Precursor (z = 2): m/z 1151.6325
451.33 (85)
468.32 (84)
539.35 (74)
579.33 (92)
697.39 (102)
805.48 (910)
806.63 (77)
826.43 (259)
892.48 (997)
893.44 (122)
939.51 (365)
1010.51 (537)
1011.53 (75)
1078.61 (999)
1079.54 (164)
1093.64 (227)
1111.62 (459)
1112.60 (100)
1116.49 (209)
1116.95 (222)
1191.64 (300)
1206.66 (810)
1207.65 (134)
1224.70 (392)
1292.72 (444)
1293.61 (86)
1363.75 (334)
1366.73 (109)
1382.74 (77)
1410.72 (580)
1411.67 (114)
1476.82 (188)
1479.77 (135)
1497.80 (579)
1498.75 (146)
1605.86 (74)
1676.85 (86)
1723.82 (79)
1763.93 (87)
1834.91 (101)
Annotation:
| m/z | ion |
|---|---|
| 451.33 | y1 |
| 579.33 | y2 |
| 805.48 | y4 |
| 892.48 | y5 |
| 1078.61 | y6 |
| 1191.64 | y7 |
| 1292.72 | y8 |
| 1363.75 | y9 |
| 1476.82 | y10 |
| 1605.86 | y11 |
| 1676.85 | y12 |
| 1763.93 | y13 |
| 468.32 | b1 |
| 539.35 | b2 |
| 697.39 | b4 |
| 826.43 | b5 |
| 939.51 | b6 |
| 1010.51 | b7 |
| 1111.62 | b8 |
| 1224.70 | b9 |
| 1410.72 | b10 |
| 1497.80 | b11 |
| 1723.82 | b13 |
| 1093.64 | b8-H2O |
| 1206.66 | b9-H2O |
| 1479.77 | b11-H2O |
| 1382.74 | a10 |
| 1834.91 | y14 or b14-NH3 |
| 806.63 | y4 M+1 |
| 893.44 | y5 M+1 |
| 1011.53 | b7 M+1 |
| 1079.54 | y6 M+1 |
| 1112.60 | b8 M+1 |
| 1207.65 | b9-H2O M+1 |
| 1293.61 | y8 M+1 |
| 1411.67 | b10 M+1 |
| 1498.75 | b11 M+1 |
Candidates:
1) (+304.21)-YASAELATLWSPEQK(+304.21), 99%
Modifications: a TMTpro tag on the N-terminus and a TMTpro tag on K15
Chemical formula: C93[13C]14H166N20[15N]4O31
Mass error: +0.1 ppm
Intensity explained: 95%
Cleavages seen: 13 of 14
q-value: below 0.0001
Source protein: Adenylosuccinate lyase (KY5_0401, A0A291Q115)
Residues: 20-34
Organism: Streptomyces formicae
Measured neutral mass: 2301.250 Da
Residues the ladder does not order: P12-E13

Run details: Sample origin: Streptomyces formicae. Experimental condition: material: whole-cell biomass; medium: SFM agar; time: 5 days growth. Digestion enzyme: trypsin. Acquisition details: instrument Orbitrap Eclipse, fragmentation CID. Fragment tolerance: 0.5 m/z.